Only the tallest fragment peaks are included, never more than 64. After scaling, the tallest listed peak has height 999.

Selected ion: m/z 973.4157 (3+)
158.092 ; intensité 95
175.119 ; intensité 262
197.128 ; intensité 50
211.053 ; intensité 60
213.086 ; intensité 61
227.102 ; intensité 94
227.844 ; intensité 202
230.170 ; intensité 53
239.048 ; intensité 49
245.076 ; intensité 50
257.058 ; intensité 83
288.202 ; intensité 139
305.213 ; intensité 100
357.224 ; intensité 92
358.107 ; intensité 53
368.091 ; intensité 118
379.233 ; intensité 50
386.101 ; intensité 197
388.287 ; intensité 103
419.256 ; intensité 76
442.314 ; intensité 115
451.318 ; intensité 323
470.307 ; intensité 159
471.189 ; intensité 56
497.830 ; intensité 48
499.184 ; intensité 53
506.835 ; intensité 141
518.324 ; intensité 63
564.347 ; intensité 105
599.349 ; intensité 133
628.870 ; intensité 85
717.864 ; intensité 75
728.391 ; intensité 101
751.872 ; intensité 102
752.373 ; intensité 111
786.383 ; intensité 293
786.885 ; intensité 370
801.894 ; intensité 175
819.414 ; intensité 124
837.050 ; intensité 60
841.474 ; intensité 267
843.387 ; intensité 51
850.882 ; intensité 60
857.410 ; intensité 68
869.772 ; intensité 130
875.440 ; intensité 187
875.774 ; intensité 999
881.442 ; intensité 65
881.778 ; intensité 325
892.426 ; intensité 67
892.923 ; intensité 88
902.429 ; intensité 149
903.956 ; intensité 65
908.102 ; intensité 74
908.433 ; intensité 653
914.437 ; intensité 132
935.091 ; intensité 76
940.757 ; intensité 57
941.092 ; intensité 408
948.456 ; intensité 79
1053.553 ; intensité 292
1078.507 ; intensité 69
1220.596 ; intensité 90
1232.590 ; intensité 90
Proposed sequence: [TMTpro]-NVGEDELS[Phospho]RESS[Phospho]PDIEEIS[Phospho]LR
Est. probability: 45%
Other candidates: [TMTpro]-NVGEDELSRES[Phospho]S[Phospho]PDIEEIS[Phospho]LR 45%
Protein: Armadillo repeat-containing X-linked protein 4 (ARMCX4, Q5H9R4)
Location: 1881-1901
Precursor neutral mass: 2917.225 Da
Identified fragments, taking the likeliest candidate:
158.092,y1-NH3
175.119,y1
288.202,y2
305.213,cleaved tag
357.224,y3-H3PO4
419.256,b1
470.307,y4-H3PO4
518.324,b2
599.349,y5-H3PO4
728.391,y6-H3PO4
751.872,b11-H3PO4 2+
752.373,b11-H3PO4 2+ isotope
819.414,b5
841.474,y7-H3PO4
940.757,p-H3PO4 3+
948.456,b6
1053.553,y9-H3PO4

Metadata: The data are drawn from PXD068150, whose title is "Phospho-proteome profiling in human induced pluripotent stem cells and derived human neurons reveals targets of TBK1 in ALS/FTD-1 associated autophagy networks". This sample is of Homo sapiens origin. The sample: method: TMTpro 18-plex, Orbitrap HCD MS2. Digestion enzyme: trypsin. The fragments were produced by HCD.